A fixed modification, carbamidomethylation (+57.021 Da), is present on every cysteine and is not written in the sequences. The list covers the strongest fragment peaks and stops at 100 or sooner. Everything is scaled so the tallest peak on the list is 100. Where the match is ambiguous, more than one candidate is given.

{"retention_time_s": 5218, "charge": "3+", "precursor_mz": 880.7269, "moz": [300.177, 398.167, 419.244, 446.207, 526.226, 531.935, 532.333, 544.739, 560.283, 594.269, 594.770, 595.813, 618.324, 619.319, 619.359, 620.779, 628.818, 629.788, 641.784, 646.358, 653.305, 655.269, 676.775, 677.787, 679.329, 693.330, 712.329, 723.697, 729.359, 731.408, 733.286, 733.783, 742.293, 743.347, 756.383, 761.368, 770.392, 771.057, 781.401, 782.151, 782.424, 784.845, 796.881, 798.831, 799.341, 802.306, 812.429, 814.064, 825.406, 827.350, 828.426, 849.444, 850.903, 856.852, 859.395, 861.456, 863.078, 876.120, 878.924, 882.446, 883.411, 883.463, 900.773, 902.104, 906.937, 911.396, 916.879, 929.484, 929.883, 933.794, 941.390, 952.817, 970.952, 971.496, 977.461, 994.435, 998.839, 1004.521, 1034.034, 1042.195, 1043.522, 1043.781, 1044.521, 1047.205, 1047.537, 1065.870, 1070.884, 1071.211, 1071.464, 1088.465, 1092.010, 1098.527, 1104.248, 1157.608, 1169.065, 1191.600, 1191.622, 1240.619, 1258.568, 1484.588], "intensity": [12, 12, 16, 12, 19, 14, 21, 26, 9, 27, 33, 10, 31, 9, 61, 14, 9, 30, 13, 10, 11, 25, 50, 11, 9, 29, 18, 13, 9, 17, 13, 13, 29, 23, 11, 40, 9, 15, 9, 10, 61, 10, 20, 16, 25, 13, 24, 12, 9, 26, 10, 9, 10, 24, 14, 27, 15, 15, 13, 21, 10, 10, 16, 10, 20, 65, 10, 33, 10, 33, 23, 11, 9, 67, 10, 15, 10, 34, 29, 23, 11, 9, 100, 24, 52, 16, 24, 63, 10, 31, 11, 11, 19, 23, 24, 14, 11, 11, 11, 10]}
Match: LECHIEEPNDDMIDFYSIMIR
Match confidence: 0.99
Elemental formula: C114H174N28O38S3 | Error: -4.4 ppm | Matched intensity: 28% | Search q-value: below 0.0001 | Neutral mass: 2639.159 Da | Residues the ladder does not order: L1-I5, P8-D11, M19-R21
Explained peaks: {"419.244": "y_3 +MIR", "532.333": "y_4 +I", "619.359": "y_5 +S", "782.424": "y_6 +Y", "929.484": "y_7 +F", "1044.521": "y_8 +D", "1157.608": "y_9 +I", "994.435": "y_16 2+", "653.305": "b_5", "911.396": "b_7 +EE", "676.775": "b_11 2+", "742.293": "b_12 2+ +M", "798.831": "b_13 2+ +I", "929.883": "b_15 2+ +DF", "693.330": "y_11-H2O 2+", "733.286": "b_12-H2O 2+", "733.783": "b_12-NH3 2+"}

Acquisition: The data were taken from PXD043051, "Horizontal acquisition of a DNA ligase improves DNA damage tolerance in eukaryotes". Material from Adineta vaga was analysed. Experimental condition: material: whole animal soluble protein extract. The digesting enzyme was trypsin. MS instrument: timsTOF Pro.